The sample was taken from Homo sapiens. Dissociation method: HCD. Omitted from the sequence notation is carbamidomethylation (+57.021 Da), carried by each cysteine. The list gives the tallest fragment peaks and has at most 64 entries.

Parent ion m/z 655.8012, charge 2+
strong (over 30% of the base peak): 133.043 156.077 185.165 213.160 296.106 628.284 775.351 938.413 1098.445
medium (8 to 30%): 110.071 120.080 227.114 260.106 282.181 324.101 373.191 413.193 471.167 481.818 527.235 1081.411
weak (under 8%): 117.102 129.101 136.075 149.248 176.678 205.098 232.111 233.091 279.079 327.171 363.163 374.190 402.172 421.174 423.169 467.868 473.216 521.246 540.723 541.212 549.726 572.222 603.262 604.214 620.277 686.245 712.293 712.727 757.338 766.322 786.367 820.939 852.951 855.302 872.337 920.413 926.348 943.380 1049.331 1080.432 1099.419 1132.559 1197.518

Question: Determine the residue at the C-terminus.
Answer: Histidine (H)

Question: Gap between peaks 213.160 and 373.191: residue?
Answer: It works out to 160.031, which fits cysteine (C) with carbamidomethylation (residue mass 160.031).

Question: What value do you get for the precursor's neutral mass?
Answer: Neutral mass: 1309.588 Da; formula: (m/z − 1.00728) × 2.

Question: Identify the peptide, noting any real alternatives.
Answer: LVCYFTNWAH
Confidence: 99%

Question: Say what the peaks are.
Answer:
156.077,y_1
227.114,y_2
413.193,y_3
527.235,y_4
628.284,y_5
775.351,y_6
938.413,y_7
1098.445,y_8
549.726,y_8^2
1197.518,y_9
213.160,b_2
373.191,b_3
757.338,y_6-H2O
920.413,y_7-H2O
1080.432,y_8-H2O
1081.411,y_8-NH3
540.723,y_8-H2O^2
541.212,y_8-NH3^2
185.165,a_2
232.111,internal VC-CO
260.106,internal VC
296.106,internal CY-CO
324.101,internal CY
423.169,internal VCY
471.167,internal CYF
473.216,internal TNWA
110.071,Imm-H
120.080,Imm-F
133.043,Imm-C(cam)
136.075,Imm-Y

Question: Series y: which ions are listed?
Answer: y1, y2, y3, y4, y5, y6, y7, y8 and y9.